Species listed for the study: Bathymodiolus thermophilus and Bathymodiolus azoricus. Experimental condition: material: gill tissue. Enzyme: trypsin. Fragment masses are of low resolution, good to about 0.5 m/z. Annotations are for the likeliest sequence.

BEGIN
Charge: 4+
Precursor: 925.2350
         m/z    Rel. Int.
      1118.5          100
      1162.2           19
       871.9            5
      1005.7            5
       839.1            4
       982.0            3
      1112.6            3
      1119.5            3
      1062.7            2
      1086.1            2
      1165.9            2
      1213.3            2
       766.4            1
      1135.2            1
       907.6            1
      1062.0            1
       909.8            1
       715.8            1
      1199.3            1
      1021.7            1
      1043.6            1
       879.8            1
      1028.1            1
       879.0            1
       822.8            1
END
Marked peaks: no ion series assigned
Match: NTMPAGIAGADDEKASGIELIITRPLGGAQLTANFGK
Confidence: 60%